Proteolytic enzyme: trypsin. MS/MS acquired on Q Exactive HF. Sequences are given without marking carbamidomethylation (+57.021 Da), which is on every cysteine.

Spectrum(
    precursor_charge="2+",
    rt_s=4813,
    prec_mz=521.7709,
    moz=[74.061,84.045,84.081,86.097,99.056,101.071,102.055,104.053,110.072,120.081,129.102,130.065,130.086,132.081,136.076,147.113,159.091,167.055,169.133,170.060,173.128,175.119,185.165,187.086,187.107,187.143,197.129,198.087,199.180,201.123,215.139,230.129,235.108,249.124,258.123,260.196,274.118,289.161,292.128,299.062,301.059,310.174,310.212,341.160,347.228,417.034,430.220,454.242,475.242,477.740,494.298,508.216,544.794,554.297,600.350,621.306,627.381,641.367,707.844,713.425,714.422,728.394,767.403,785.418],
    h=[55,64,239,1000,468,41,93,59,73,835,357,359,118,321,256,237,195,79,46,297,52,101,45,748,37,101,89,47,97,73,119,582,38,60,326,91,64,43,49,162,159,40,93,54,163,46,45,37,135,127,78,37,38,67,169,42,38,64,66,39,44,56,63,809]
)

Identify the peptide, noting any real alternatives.
1. AWGSFFSLK	confident, 99%

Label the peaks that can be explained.
y(1): 147.11
y(2): 260.20
y(3): 347.23
y(4): 494.30
y(5): 641.37
y(6): 728.39
y(7): 785.42
b(2): 258.12
y(1)-H2O: 129.10
y(1)-NH3: 130.09
y(7)-H2O: 767.40
y(8)-NH3^2: 477.74
a(2): 230.13
internal SL-CO: 173.13
internal SL: 201.12
internal SF: 235.11
internal GSF-H2O: 274.12
internal GSF: 292.13
Imm-K-NH3: 84.08
Imm-L/I: 86.10
Imm-F: 120.08
Imm-W: 159.09

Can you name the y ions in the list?
y1, y2, y3, y4, y5, y6 and y7.

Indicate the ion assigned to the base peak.
m/z 86.097: Imm-L/I, the immonium ion of leucine or isoleucine.

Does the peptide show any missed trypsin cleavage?
Count: 0.

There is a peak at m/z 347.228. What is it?
The peak at m/z 347.228 belongs to y(3), i.e. the last 3 residues (SLK), charge 1+.